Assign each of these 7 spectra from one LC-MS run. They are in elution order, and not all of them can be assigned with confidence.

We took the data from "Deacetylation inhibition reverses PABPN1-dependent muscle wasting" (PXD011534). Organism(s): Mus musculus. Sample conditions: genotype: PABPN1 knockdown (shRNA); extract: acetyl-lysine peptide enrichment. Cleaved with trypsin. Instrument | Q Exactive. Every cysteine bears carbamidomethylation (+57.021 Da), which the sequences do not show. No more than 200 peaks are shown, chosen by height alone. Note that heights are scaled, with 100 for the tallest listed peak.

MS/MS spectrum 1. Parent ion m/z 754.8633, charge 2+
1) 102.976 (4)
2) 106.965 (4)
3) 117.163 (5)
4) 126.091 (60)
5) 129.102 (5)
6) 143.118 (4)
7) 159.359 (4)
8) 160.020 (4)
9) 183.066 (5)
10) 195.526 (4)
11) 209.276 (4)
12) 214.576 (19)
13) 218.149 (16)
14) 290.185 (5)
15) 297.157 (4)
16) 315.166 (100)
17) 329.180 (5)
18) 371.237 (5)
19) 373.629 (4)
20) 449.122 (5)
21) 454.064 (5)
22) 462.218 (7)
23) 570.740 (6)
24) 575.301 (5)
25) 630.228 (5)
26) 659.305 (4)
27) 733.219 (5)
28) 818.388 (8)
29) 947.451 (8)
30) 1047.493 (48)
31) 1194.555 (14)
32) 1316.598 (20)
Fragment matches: 218.149 y2 +AK, 462.218 y4 +DE, 575.301 y5 +I, 818.388 y7 +QD, 1194.555 y10 +FTQ, 315.166 b3 +SGK(+42.01), 129.102 y1-H2O, 329.180 y3-H2O, 297.157 b3-H2O, 126.091 immonium K(ac)-NH3, 143.118 immonium K(ac)
Matches: {"SGK(+42.01)FTQQDIDEAK": "90%"}
Modified residues: acetylation on K3 | Monoisotopic mass: 1507.7155 Da | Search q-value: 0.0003 | From protein: Presequence protease, mitochondrial (Pitrm1, Q8K411) | Protein's organism: Mus musculus | Measured neutral mass: 1507.712 Da

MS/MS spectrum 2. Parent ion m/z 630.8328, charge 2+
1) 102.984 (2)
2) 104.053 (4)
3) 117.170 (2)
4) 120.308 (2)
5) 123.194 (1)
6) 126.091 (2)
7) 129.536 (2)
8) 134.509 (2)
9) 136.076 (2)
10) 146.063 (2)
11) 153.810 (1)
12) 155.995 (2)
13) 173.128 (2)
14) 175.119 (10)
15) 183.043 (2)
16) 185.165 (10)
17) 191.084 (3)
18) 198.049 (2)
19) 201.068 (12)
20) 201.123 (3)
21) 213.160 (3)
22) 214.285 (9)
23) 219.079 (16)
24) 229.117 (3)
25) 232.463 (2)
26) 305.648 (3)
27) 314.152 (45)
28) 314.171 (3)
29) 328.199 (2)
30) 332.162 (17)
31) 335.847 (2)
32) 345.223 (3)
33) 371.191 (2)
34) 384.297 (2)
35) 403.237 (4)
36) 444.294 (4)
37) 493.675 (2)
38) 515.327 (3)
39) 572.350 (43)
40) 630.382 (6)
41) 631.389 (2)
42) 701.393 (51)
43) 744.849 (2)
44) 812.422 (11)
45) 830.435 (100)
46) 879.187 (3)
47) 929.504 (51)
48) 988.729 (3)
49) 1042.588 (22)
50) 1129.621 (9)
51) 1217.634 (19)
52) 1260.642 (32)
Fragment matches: 175.119 y1 +R, 345.223 y2 +K(+42.01), 444.294 y3 +V, 515.327 y4 +A, 572.350 y5 +G, 701.393 y6 +E, 830.435 y7 +E, 929.504 y8 +V, 1042.588 y9 +L, 1129.621 y10 +S, 219.079 b2 +MS, 332.162 b3 +L, 328.199 y2-NH3, 812.422 y7-H2O, 201.068 b2-H2O, 314.152 b3-H2O, 191.084 a2, 173.128 internal SL-CO, 185.165 internal LV-CO, 201.123 internal SL, 213.160 internal LV, 229.117 internal VE, 104.053 immonium M, 126.091 immonium K(ac)-NH3
Matches: {"MSLVEEGAVK(+42.01)R": "99%"}
Modified residues: acetylation on K10 | Monoisotopic mass: 1259.6544 Da | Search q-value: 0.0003 | Measured neutral mass: 1259.651 Da

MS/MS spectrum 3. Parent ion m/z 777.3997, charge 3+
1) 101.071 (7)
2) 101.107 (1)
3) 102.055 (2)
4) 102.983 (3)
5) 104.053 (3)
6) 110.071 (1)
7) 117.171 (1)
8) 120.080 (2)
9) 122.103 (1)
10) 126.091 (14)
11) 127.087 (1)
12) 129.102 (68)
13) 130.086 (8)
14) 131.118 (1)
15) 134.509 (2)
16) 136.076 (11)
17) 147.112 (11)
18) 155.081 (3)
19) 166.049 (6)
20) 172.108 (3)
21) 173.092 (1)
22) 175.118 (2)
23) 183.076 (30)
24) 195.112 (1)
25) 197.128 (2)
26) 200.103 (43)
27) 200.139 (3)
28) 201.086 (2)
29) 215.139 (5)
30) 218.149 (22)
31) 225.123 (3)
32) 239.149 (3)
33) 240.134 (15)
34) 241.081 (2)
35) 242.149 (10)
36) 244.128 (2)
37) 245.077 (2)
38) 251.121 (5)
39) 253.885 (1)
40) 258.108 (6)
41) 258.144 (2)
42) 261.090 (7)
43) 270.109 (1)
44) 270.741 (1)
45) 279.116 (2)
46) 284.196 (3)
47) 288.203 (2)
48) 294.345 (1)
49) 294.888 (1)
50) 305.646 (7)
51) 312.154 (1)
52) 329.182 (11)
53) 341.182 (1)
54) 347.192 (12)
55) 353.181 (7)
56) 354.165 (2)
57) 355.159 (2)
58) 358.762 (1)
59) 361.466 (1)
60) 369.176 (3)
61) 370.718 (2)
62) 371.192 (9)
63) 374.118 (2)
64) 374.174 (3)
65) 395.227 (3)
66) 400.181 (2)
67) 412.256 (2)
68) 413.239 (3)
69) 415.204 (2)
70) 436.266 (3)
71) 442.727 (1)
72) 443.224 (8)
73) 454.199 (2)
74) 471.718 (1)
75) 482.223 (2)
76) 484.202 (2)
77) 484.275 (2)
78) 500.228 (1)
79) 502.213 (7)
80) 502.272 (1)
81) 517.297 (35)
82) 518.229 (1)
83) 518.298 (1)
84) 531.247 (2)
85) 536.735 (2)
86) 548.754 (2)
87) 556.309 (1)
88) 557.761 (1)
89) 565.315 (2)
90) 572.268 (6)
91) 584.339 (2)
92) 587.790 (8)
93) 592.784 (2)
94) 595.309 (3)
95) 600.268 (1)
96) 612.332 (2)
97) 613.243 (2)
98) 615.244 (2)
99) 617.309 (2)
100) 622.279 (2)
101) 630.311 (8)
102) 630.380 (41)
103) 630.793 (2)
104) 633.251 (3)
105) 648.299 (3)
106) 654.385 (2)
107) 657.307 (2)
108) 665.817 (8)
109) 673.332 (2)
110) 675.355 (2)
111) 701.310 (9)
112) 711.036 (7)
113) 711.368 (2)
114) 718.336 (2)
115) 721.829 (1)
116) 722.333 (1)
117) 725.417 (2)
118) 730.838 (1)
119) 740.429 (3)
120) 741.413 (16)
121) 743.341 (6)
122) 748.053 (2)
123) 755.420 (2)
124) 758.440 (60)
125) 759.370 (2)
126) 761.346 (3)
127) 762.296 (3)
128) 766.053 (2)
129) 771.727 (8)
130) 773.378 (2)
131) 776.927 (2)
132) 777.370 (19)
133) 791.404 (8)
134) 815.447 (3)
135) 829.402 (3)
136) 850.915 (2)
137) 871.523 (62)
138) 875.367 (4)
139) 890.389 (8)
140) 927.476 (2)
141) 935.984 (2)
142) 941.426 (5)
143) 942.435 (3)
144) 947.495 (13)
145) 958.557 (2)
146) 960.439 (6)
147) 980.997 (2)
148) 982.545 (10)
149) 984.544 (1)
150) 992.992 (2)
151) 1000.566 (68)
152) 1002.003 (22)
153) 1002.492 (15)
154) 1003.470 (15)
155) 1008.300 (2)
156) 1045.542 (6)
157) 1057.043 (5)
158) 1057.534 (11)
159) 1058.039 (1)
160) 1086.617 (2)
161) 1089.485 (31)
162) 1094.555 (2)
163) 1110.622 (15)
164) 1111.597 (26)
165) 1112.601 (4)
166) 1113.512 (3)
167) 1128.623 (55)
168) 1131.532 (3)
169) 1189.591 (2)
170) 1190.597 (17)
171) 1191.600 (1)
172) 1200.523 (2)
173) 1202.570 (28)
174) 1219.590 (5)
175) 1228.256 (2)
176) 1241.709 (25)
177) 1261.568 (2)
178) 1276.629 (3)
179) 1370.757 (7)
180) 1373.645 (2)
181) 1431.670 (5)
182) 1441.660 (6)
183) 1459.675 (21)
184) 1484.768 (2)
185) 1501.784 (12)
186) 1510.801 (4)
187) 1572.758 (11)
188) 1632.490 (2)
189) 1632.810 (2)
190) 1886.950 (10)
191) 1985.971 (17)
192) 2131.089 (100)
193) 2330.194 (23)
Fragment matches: 147.112 y1 +K, 218.149 y2 +A, 347.192 y3 +E, 517.297 y4 +K(+42.01), 630.380 y5 +L, 758.440 y6 +Q, 871.523 y7 +I, 436.266 y7^2, 1000.566 y8 +E, 1128.623 y9 +Q, 1241.709 y10 +I, 1370.757 y11 +E, 1501.784 y12 +M, 815.447 y13^2 +K, 1002.003 y16^2 +DEE, 2131.089 y17 +K, 711.036 y17^3, 200.103 b2 +AQ, 443.224 b4 +KD, 572.268 b5 +E, 701.310 b6 +E, 829.402 b7 +K, 415.204 b7^2, 960.439 b8 +M, 1089.485 b9 +E, 1202.570 b10 +I, 665.817 b11^2 +Q, 1459.675 b12 +E, 1572.758 b13 +I, 850.915 b14^2 +Q, 129.102 y1-H2O, 130.086 y1-NH3, 200.139 y2-H2O, 329.182 y3-H2O, 740.429 y6-H2O, 741.413 y6-NH3, 370.718 y6-H2O^2, 1110.622 y9-H2O, 1111.597 y9-NH3, 1484.768 y12-NH3, 935.984 y15-NH3^2, 1985.971 y16-NH3, 992.992 y16-H2O^2, 1057.534 y17-NH3^2, 183.076 b2-NH3, 471.718 b8-H2O^2, 536.735 b9-NH3^2, 592.784 b10-H2O^2, 657.307 b11-NH3^2, 1441.660 b12-H2O, 721.829 b12-NH3^2, 172.108 a2, 1431.670 a12, 771.727 precursor-NH3^3, 2330.194 precursor, 173.092 internal EA-CO, 201.086 internal EA, 240.134 internal EK-H2O, 242.149 internal IQ, 244.128 internal KD, 245.077 internal DE, 258.108 internal QE, 258.144 internal EK, 261.090 internal ME, 284.196 internal LK(+42.01), 353.181 internal EIQ-H2O, 371.192 internal EIQ, 374.118 internal DEE, 374.174 internal MEI, 395.227 internal LK(+42.01)E-H2O, 412.256 internal QLK(+42.01), 413.239 internal LK(+42.01)E, 484.275 internal IQEI, 502.213 internal KDEE, 502.272 internal KMEI, 518.229 internal EEKM, 101.071 immonium Q, 101.107 immonium K, 102.055 immonium E, 104.053 immonium M, 126.091 immonium K(ac)-NH3, 518.298 y4 13C, 711.368 y17^3 13C, 1058.039 y17-NH3^2 13C, 1112.601 y9-NH3 13C
Matches: {"AQKDEEKMEIQEIQLK(+42.01)EAK": "99%"}
Modified residues: acetylation on K16 | Monoisotopic mass: 2329.1835 Da | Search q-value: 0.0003 | From protein: Tropomyosin alpha-1 chain (Tpm1, P58771) | Protein's organism: Mus musculus | Measured neutral mass: 2329.177 Da

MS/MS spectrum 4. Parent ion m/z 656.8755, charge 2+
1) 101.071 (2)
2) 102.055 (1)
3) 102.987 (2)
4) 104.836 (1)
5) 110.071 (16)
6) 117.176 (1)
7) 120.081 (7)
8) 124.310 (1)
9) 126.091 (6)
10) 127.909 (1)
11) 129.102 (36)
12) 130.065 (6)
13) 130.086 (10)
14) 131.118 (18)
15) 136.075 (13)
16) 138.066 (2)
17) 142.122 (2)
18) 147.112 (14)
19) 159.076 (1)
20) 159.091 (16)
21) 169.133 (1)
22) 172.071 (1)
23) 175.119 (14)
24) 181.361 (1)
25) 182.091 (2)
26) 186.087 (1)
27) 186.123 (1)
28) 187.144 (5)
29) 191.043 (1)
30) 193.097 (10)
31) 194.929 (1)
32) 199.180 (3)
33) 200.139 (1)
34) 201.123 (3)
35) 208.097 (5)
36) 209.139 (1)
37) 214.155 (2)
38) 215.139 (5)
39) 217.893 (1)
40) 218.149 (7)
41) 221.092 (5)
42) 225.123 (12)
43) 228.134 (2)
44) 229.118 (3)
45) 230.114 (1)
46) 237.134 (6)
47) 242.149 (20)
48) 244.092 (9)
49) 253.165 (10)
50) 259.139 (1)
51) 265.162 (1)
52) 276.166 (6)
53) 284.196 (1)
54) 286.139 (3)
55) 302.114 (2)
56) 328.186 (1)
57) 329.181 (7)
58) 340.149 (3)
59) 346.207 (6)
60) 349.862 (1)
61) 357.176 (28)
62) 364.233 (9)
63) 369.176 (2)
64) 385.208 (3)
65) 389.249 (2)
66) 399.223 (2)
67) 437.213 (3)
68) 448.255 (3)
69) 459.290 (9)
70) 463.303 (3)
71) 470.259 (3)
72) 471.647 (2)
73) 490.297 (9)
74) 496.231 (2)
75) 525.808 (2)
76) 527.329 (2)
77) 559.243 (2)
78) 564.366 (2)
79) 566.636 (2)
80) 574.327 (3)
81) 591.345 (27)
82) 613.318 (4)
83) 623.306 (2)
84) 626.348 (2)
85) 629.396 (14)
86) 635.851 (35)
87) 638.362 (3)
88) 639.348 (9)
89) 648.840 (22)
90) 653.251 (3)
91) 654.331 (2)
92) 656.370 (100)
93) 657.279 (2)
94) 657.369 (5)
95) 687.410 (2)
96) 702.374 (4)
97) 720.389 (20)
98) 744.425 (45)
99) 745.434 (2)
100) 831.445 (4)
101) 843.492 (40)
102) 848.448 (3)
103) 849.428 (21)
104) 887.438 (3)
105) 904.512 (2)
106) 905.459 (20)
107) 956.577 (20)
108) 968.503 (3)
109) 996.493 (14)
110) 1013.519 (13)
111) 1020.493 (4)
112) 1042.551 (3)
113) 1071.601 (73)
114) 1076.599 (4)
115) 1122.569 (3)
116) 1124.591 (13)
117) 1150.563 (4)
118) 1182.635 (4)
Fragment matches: 147.112 y1 +K, 218.149 y2 +A, 346.207 y3 +Q, 459.290 y4 +L, 629.396 y5 +K(+42.01), 744.425 y6 +D, 843.492 y7 +V, 956.577 y8 +L, 1071.601 y9 +D, 242.149 b2 +LQ, 357.176 b3 +D, 470.259 b4 +L, 129.102 y1-H2O, 130.086 y1-NH3, 200.139 y2-H2O, 201.123 y2-NH3, 1182.635 y10-NH3, 225.123 b2-NH3, 340.149 b3-NH3, 214.155 a2, 329.181 a3, 328.186 internal DLV, 385.208 internal VDK(+42.01), 399.223 internal DK(+42.01)L, 101.071 immonium Q, 126.091 immonium K(ac)-NH3, 745.434 y6 13C
Matches: {"LQDLVDK(+42.01)LQAK": "99%"}
Modified residues: acetylation on K7 | Monoisotopic mass: 1311.7398 Da | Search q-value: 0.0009 | Measured neutral mass: 1311.736 Da

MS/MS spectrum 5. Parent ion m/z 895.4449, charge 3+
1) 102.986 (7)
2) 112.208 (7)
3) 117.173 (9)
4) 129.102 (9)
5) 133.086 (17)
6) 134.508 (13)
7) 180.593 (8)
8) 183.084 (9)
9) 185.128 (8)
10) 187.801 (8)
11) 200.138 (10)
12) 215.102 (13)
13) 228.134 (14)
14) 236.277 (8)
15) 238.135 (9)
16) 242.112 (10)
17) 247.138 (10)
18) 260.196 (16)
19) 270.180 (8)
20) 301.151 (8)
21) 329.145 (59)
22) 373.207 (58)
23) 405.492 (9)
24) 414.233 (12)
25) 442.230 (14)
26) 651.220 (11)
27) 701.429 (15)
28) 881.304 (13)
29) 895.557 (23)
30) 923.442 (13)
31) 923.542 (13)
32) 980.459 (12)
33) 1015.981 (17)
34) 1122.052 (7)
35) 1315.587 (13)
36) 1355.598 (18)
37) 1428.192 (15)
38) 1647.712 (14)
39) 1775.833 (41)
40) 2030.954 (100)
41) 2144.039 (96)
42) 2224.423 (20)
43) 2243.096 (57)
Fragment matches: 260.196 y2 +IK, 701.429 y5 +RK(+42.01)D, 923.442 y15^2, 980.459 y16^2 +N, 2030.954 y17 +A, 1015.981 y17^2, 2144.039 y18 +L, 2243.096 y19 +V, 1122.052 y19^2, 215.102 b2 +DV, 329.145 b4 +GG, 442.230 b5 +I, 129.102 y1-H2O, 301.151 a4, 414.233 a5, 185.128 internal LA, 228.134 internal GGI, 270.180 internal GIV
Matches: {"DVGGIVLANACGPCIGQWDRK(+42.01)DIK": "90%"}
Modified residues: acetylation on K21 | Monoisotopic mass: 2683.3210 Da | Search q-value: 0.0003 | From protein: Aconitate hydratase, mitochondrial (Aco2, Q99KI0) | Protein's organism: Mus musculus | Measured neutral mass: 2683.313 Da

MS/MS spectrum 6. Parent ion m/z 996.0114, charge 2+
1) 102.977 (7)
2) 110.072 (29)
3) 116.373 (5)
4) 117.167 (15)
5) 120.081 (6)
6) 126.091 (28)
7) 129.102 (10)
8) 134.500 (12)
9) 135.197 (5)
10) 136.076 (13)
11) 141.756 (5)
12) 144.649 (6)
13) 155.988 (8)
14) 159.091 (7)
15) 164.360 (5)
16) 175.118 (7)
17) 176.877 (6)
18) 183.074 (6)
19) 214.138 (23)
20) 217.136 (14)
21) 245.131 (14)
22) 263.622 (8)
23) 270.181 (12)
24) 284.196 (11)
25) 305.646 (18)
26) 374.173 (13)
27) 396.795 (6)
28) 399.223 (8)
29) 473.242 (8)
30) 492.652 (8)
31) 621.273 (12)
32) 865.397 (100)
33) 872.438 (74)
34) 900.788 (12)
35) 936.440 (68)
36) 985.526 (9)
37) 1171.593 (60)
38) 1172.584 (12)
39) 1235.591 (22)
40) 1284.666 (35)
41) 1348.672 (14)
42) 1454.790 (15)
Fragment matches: 175.118 y1 +R, 936.440 y7, 1235.591 y10 +GEL, 1348.672 y11 +L, 245.131 b2 +LM, 374.173 b3 +E, 473.242 b4 +V, 872.438 y7-CH4SO, 985.526 y8-CH4SO, 1171.593 y10-CH4SO, 1284.666 y11-CH4SO, 217.136 a2, 399.223 internal EVK(+42.01), 126.091 immonium K(ac)-NH3, 159.091 immonium W
Matches: {"LMEVK(+42.01)LGELPSWIM(+15.99)MR": "50%", "LMEVK(+42.01)LGELPSWIMM(+15.99)R": "40%"}
The peaks do not settle the modification site.
From protein: ATP synthase F(0) complex subunit f, mitochondrial (Atp5mf, P56135) | Protein's organism: Mus musculus | Measured neutral mass: 1990.008 Da

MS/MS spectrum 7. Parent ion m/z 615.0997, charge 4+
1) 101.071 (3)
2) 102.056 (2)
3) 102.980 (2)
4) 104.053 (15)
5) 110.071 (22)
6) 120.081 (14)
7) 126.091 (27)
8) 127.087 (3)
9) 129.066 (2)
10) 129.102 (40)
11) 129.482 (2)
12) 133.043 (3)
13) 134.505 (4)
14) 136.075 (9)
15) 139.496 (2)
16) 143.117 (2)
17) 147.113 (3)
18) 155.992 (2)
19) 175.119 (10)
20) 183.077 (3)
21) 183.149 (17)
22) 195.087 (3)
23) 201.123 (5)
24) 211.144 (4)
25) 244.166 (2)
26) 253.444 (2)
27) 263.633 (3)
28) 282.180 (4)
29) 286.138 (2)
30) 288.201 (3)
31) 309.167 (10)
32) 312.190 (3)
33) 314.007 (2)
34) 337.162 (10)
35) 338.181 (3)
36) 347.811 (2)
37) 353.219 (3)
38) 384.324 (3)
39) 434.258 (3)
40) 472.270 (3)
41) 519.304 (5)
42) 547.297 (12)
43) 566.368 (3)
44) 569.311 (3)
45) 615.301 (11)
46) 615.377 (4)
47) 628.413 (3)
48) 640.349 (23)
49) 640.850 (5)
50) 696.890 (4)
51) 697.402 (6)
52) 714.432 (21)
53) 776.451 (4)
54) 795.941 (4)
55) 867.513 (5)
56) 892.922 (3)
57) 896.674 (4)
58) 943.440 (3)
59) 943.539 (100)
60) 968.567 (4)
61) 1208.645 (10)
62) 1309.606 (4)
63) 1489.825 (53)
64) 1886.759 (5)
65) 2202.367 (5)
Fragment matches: 175.119 y1 +R, 288.201 y2 +L, 628.413 y5 +NLL, 943.539 y8 +PSM, 472.270 y8^2, 569.311 y10^2 +GH, 1208.645 y11 +A, 640.349 y12^2 +A, 696.890 y13^2 +I, 1489.825 y14 +P, 795.941 y15^2 +T, 697.402 b7, 867.513 b8 +K(+42.01), 434.258 b8^2, 968.567 b9 +T, 101.071 internal AG-CO, 129.066 internal AG, 183.149 internal PL-CO, 195.087 internal GH, 211.144 internal PL, 282.180 internal PIA, 312.190 internal TPI, 337.162 internal AAGH, 353.219 internal PIAA, 547.297 internal PIAAGH, 104.053 immonium M, 110.071 immonium H, 126.091 immonium K(ac)-NH3, 143.117 immonium K(ac), 640.850 y12^2 13C
Matches: {"MGLKGPLK(+42.01)TPIAAGHPSMNLLLR": "98%"}
Modified residues: acetylation on K8 | Monoisotopic mass: 2456.3760 Da | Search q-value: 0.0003 | From protein: Isocitrate dehydrogenase [NAD] subunit alpha, mitochondrial (Idh3a, Q9D6R2) | Protein's organism: Mus musculus | Measured neutral mass: 2456.370 Da